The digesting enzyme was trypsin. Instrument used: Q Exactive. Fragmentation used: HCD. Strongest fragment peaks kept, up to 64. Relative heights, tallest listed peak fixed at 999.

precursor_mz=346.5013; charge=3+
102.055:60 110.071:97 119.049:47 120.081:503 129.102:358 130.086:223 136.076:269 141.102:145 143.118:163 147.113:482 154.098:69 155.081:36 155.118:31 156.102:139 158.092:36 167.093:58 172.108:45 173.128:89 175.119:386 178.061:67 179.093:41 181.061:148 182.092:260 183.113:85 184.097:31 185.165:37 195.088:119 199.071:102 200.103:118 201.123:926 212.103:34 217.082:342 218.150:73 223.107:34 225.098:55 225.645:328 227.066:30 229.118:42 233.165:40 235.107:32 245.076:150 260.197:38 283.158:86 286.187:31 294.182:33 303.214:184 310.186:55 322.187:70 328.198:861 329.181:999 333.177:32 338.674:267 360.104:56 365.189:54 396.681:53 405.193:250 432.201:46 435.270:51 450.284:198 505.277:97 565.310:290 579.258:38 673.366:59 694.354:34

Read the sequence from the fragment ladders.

The neutral mass is 1036.482 Da for the 3+ precursor at m/z 346.5013.

The y ladder begins at 19.018 (water plus a proton) and is read from the C-terminus:
y1 175.119: +156.101 = R
y2 303.214: +128.095 = K
y3 450.284: +147.070 = F
y4 565.310: +115.026 = D
y5 694.354: +129.044 = E
From the final y ion to the full peptide (MH+): 343.14 = unidentified residues

Together the steps give [gap 343.14]EDFKR, with each open stretch written as its mass.

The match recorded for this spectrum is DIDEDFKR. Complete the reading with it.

343.14 = DID (calculated 343.138)
The peptide's calculated mass is 1036.483 Da.

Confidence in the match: 99%
Identified fragments:
* 175.119 = y1
* 303.214 = y2
* 450.284 = y3
* 225.645 = y3++
* 565.310 = y4
* 283.158 = y4++
* 694.354 = y5
* 405.193 = y6++
* 229.118 = b2
* 158.092 = y1-NH3
* 286.187 = y2-NH3
* 338.674 = y5-H2O++
* 396.681 = y6-NH3++
* 201.123 = a2
* 360.104 = int. DED
* 102.055 = Imm-E
* 120.081 = Imm-F